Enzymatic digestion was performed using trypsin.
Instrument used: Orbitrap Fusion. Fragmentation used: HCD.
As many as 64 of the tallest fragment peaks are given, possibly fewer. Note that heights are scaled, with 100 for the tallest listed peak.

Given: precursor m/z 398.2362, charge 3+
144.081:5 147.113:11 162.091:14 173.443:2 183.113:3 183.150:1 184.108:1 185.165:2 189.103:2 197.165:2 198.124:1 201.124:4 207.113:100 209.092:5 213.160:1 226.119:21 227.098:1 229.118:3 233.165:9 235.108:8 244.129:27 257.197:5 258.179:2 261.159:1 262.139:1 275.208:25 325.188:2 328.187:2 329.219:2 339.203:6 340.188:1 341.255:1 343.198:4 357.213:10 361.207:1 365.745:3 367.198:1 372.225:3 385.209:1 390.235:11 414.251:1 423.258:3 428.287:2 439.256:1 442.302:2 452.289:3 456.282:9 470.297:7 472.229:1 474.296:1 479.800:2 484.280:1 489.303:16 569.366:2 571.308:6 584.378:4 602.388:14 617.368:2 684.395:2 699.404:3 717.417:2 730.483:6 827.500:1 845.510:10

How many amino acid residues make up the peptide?
10 residues.

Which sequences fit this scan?
SFIDKIVDKK - confident

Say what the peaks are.
147.113 [y1], 185.165 [int. IV-CO], 201.124 [int. ID-CO], 207.113 [a2], 213.160 [int. IV], 229.118 [int. ID], 233.165 [int. FI-CO], 235.108 [b2], 244.129 [int. DK], 257.197 [y2-H2O], 258.179 [y2-NH3], 261.159 [int. FI], 275.208 [y2], 328.187 [int. IVD], 341.255 [int. KIV], 343.198 [int. VDK], 357.213 [int. IDK], 365.745 [y6²⁺], 372.225 [y3-H2O], 390.235 [y3], 414.251 [y7-H2O²⁺], 423.258 [y7²⁺], 456.282 [int. DKIV], 470.297 [int. IDKI], 479.800 [y8²⁺], 489.303 [y4], 584.378 [y5-H2O], 602.388 [y5], 730.483 [y6], 827.500 [y7-H2O], 845.510 [y7]